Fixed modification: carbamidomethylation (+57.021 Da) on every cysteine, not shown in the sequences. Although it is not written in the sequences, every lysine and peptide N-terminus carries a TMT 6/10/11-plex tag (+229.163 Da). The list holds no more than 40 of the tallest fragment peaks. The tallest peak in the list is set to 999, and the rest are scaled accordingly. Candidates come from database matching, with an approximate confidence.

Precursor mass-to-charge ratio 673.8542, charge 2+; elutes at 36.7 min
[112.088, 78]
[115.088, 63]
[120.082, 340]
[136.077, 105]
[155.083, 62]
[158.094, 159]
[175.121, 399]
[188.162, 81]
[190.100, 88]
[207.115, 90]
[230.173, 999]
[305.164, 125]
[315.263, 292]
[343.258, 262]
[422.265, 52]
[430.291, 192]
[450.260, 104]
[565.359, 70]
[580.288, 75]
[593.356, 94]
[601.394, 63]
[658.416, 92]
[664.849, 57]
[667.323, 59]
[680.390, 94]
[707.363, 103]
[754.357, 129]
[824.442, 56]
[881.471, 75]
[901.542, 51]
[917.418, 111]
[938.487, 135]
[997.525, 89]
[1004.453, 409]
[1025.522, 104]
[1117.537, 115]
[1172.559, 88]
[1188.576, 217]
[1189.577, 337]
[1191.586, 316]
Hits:
1. ISYSSGGGSFR | 0.99
PTMs: only the fixed ones
Calculated mass: 1345.6829 Da
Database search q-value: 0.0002
Source protein: Keratin, type II cytoskeletal 5 (Krt5, Q922U2)
Neutral mass: 1345.694 Da
Order not fixed by the main ion series: none
Interpreted peaks:
* 112.088 = imm R-NH3
* 120.082 = imm F
* 136.077 = imm Y
* 158.094 = y1-NH3
* 175.121 = y1
* 230.173 = tag ion
* 305.164 = y2-NH3
* 315.263 = a1
* 343.258 = b1
* 430.291 = b2
* 565.359 = a3
* 580.288 = y6
* 593.356 = b3
* 664.849 = p-H2O++
* 667.323 = y7
* 680.390 = b4
* 754.357 = y8
* 824.442 = b6
* 881.471 = b7
* 917.418 = y9
* 938.487 = b8
* 997.525 = a9
* 1004.453 = y10
* 1025.522 = b9

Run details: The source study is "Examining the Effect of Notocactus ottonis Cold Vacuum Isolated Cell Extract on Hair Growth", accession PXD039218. Skin proteins extracted, FASP trypsin digestion, TMT 10-plex labelling, basic pH reversed-phase stage-tip fractionation into 12 fractions, LC-MS/MS on Q Exactive. Experimental condition: organism: Mus musculus; material: skin; treatment: vehicle (propylene glycol, ethanol, water); time: 1 week; fraction: 4. Peptides were produced with trypsin as the protease. The fragmentation method was HCD, and the measurements were made on Q Exactive.